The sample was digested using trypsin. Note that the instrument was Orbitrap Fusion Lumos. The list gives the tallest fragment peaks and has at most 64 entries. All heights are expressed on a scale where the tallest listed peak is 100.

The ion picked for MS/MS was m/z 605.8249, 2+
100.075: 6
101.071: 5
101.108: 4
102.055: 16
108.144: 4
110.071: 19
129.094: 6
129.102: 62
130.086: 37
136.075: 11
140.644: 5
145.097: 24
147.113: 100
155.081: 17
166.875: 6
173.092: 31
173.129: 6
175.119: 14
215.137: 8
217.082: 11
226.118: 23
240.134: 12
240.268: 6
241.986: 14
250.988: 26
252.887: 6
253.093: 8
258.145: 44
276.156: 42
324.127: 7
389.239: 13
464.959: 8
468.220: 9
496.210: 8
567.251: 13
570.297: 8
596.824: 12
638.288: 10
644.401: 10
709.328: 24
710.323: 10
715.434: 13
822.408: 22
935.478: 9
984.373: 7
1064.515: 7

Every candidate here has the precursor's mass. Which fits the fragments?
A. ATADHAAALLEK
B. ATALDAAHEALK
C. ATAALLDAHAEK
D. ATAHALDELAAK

The answer is ATADHAAALLEK, option A. Match counts for b and y ions: 11 for A, 3 for B, 5 for C and 3 for D.

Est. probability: 99%
Annotation: imm. K = 101.108, imm. E = 102.055, imm. H = 110.071, y1-18 = 129.102, y1-17 = 130.086, a2 = 145.097, y1 = 147.113, b2-18 = 155.081, b2 = 173.092, b3-18 = 226.118, DH internal = 253.093, y2-18 = 258.145, y2 = 276.156, y3 = 389.239, a5 = 468.220, b5 = 496.210, b6 = 567.251, precursor-18^2 = 596.824, b7 = 638.288, y6 = 644.401, b8 = 709.328, y7 = 715.434, b9 = 822.408